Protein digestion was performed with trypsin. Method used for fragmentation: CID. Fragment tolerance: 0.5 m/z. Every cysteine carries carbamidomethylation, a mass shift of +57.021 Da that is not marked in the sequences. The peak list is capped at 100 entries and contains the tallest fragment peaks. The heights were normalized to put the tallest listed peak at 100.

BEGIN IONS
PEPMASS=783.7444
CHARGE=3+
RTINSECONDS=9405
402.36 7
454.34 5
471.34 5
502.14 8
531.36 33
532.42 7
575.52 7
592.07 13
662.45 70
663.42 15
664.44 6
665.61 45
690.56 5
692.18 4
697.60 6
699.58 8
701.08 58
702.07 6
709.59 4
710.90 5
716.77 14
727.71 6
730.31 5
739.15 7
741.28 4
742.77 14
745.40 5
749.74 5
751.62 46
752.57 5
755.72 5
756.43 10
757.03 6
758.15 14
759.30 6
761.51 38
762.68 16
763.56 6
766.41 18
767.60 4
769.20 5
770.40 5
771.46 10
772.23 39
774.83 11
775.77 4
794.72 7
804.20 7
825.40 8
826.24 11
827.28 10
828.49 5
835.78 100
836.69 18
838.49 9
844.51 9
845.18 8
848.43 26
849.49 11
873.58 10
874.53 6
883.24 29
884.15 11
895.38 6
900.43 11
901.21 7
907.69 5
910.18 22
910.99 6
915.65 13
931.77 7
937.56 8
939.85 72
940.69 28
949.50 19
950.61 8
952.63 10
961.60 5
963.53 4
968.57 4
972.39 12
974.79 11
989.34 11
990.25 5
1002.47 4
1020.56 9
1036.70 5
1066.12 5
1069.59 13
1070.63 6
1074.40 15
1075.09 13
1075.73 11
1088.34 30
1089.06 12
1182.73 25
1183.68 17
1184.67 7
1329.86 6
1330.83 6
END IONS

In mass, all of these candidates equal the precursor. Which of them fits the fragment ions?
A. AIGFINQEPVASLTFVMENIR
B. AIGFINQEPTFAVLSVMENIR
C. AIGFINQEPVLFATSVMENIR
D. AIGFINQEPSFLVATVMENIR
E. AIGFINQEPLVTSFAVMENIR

C. Match counts for b and y ions: 10 for A, 10 for B, 14 for C, 8 for D and 10 for E.

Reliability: almost certain, 99%
Identified fragments:
y3	402.36
y4	531.36
y5	662.45
y6	761.51
y7	848.43
y8	949.50
y9	1020.56
y12++	690.56
y13++	739.15
b8	873.58
b10	1069.59
b11	1182.73
b11++	592.07
b12	1329.86
b12++	665.61
b13++	701.08
b14++	751.62
b16++	844.51
b17++	910.18
b18++	974.79
b20++	1088.34
y16-H2O++	915.65
b9-H2O	952.63
b16-H2O++	835.78
y4 iso1	532.42
y5 iso1	663.42
y6 iso1	762.68
y7 iso1	849.49
b8 iso1	874.53
y8 iso1	950.61
b10 iso1	1070.63
b11 iso1	1183.68
b12 iso1	1330.83